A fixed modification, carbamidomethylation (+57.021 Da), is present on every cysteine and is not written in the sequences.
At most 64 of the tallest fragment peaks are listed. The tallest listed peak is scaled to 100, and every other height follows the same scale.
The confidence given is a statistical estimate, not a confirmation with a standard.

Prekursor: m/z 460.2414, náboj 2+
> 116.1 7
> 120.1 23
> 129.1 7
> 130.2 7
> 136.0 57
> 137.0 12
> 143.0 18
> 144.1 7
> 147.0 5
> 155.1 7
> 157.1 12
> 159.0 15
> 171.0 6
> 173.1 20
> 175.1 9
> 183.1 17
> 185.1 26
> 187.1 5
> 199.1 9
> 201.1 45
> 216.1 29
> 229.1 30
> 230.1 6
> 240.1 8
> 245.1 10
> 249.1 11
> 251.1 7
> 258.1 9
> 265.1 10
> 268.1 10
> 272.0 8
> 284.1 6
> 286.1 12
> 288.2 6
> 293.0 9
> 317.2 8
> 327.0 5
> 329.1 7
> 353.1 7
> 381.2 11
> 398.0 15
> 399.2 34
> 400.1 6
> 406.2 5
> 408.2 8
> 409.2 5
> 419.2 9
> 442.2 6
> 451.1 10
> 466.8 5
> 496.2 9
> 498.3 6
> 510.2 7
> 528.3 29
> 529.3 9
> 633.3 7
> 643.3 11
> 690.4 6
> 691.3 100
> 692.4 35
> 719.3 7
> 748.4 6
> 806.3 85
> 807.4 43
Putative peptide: IDYELTR[+10.0083]
How sure: firm, 99%
Elemental formula: C34[13C]6H64N6[15N]4O14; Calculated mass: 918.4686 Da; Mass error: -0.4 ppm; Explained intensity: 56%; Bonds covered: 6 of 6; Protein: ADP-ribosylation factor-binding protein GGA1 (GGA1, Q06336); Protein's organism: Saccharomyces cerevisiae; Neutral mass: 918.468 Da
What each peak is:
> 116.1 7 = ?
> 120.1 23 = ?
> 129.1 7 = ?
> 130.2 7 = ?
> 136.0 57 = imm(Y)
> 137.0 12 = ?
> 143.0 18 = ?
> 144.1 7 = ?
> 147.0 5 = ?
> 155.1 7 = ?
> 157.1 12 = ?
> 159.0 15 = ?
> 171.0 6 = ?
> 173.1 20 = ?
> 175.1 9 = ?
> 183.1 17 = ?
> 185.1 26 = y1
> 187.1 5 = ?
> 199.1 9 = ?
> 201.1 45 = a2
> 216.1 29 = ?
> 229.1 30 = b2
> 230.1 6 = ?
> 240.1 8 = ?
> 245.1 10 = ?
> 249.1 11 = ?
> 251.1 7 = ?
> 258.1 9 = ?
> 265.1 10 = ?
> 268.1 10 = y2-H2O
> 272.0 8 = ?
> 284.1 6 = ?
> 286.1 12 = y2
> 288.2 6 = ?
> 293.0 9 = ?
> 317.2 8 = ?
> 327.0 5 = ?
> 329.1 7 = ?
> 353.1 7 = ?
> 381.2 11 = y3-H2O
> 398.0 15 = ?
> 399.2 34 = y3
> 400.1 6 = y3 M+1
> 406.2 5 = ?
> 408.2 8 = ?
> 409.2 5 = ?
> 419.2 9 = ?
> 442.2 6 = ?
> 451.1 10 = precursor-H2O++
> 466.8 5 = ?
> 496.2 9 = ?
> 498.3 6 = ?
> 510.2 7 = y4-H2O
> 528.3 29 = y4
> 529.3 9 = y4 M+1
> 633.3 7 = ?
> 643.3 11 = ?
> 690.4 6 = ?
> 691.3 100 = y5
> 692.4 35 = y5 M+1
> 719.3 7 = ?
> 748.4 6 = ?
> 806.3 85 = y6
> 807.4 43 = y6 M+1

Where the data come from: The sample originates from Saccharomyces cerevisiae. The sample: material: chromatin fraction. The peptides come from proteins digested with trypsin. Measured on Orbitrap Fusion (HCD). Fragments were measured at unit resolution, so match them within 0.5 m/z.